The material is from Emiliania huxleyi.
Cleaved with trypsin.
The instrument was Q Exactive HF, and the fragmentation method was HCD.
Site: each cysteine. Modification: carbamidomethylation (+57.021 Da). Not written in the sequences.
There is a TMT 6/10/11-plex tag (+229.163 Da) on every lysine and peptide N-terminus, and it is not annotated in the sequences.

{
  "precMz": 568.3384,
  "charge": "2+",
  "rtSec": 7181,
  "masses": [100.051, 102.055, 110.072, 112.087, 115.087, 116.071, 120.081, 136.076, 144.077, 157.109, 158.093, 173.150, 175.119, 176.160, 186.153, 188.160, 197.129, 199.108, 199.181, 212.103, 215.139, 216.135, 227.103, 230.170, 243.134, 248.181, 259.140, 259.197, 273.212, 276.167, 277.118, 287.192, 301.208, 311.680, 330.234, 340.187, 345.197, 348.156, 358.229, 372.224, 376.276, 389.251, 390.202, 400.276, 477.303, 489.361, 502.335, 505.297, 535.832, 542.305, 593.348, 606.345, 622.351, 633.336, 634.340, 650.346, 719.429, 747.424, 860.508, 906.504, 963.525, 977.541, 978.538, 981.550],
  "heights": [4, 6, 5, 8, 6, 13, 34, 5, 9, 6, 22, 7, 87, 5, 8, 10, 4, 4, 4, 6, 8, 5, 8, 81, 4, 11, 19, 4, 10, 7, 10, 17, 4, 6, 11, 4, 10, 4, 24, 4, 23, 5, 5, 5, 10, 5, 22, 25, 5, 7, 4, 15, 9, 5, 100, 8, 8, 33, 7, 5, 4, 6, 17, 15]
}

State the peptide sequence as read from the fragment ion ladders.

The precursor appears at m/z 568.3384 with charge 2+; its neutral mass is 1134.662 Da.

Here is the y series, read from the C-terminus and starting from water plus a proton (19.018):
y1 175.119: +156.101 = R
y2 276.167: +101.048 = T
y3 389.251: +113.084 = L/I
y4 502.335: +113.084 = L/I
From the final y ion to the full peptide (MH+): 633.33 = a gap (residues unknown)

For the b series, read from the N-terminus and start from a proton (1.007):
b1 287.192: +286.185 = G with the terminal +229.16
b2 358.229: +71.037 = A
b3 505.297: +147.068 = F
b4 634.340: +129.043 = E
b5 747.424: +113.084 = L/I
b6 860.508: +113.084 = L/I
The gap from the last b ion to the whole peptide (MH+, less water) is 257.15, which corresponds to a mass that would fit R + T

The assignment is GAFEIITR, and calculation gives its mass as 1134.660 Da. Telling L from I takes more than these masses.

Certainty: 0.99
Fragment annotation: imm(E) = 102.055, imm(R-NH3) = 112.087, imm(F) = 120.081, y1-H2O = 157.109, y1-NH3 = 158.093, y1 = 175.119, IT-H2O internal = 197.129, IT internal = 215.139, tag ion = 230.170, EI internal = 243.134, y2-NH3 = 259.140, a1 = 259.197, y2 = 276.167, FE internal = 277.118, b1 = 287.192, a2 = 330.234, AFE internal = 348.156, b2 = 358.229, y3-NH3 = 372.224, y3 = 389.251, FEI internal = 390.202, a3 = 477.303, y4 = 502.335, b3 = 505.297, a4 = 606.345, b4 = 634.340, a5 = 719.429, b5 = 747.424, b6 = 860.508